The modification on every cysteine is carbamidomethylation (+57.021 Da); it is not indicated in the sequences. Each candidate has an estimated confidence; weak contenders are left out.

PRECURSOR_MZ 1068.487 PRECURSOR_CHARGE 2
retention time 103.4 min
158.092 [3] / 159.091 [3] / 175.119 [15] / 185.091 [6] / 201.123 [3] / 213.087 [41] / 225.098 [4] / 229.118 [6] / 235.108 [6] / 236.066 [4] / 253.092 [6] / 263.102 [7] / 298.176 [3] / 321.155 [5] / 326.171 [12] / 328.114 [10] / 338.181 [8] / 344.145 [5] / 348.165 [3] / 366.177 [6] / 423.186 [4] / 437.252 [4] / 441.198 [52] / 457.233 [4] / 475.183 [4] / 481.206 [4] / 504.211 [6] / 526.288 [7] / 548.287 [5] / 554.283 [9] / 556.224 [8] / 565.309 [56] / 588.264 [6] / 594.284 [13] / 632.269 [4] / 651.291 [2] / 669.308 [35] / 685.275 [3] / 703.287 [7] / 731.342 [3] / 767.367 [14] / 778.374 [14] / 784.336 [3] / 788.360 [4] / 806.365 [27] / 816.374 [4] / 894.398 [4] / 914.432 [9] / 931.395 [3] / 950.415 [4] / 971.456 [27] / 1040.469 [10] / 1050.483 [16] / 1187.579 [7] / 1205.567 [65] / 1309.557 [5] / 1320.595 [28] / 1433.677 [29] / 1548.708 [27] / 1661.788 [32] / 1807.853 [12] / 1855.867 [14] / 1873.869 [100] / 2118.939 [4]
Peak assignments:
y16: 1873.869
y10: 1205.567
y4: 565.309
int(DPDL): 441.198
int(DP): 213.087
int(PDLDLD): 669.308
y14: 1661.788
y12: 1433.677
y11: 1320.595
y13: 1548.708
y8: 971.456
y1: 175.119
y16-H2O: 1855.867
y6: 767.367
y10-H2O^2: 594.284
int(PDL): 326.171
int(DPD): 328.114
y7: 914.432
int(PDLDL): 554.283
y2: 338.181
b2: 263.102
b6: 703.287
a2: 235.108
int(DL): 229.118
int(DH): 253.092
int(DP-CO): 185.091
b5: 588.264
int(PGFSD): 504.211
int(LDH): 366.177
y2-NH3: 321.155
int(DLD): 344.145
y4-NH3: 548.287
int(DLDH): 481.206
b4: 475.183
b7: 816.374
y3: 437.252
int(PGFSDQ): 632.269
int(DH-CO): 225.098
b8: 931.395
y1-NH3: 158.092
b6-H2O: 685.275
int(DL-CO): 201.123
Proposed peptide: FDPDLDLDHPGFSDQVYR
Estimated confidence: almost certain, 98%
Modified residues: none | Molecular formula: C96H134N24O32 | Theoretical neutral mass: 2134.9596 Da | Intensity explained: 82% | Cleavages seen: 13 of 17 | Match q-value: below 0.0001 | Protein's organism: Rattus norvegicus | Neutral mass: 2134.959 Da

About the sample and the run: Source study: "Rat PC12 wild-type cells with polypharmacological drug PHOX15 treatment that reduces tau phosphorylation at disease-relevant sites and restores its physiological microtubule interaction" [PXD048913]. Source species: Rattus norvegicus. Protein digestion was performed with trypsin. Measurements were performed with Q Exactive as the instrument.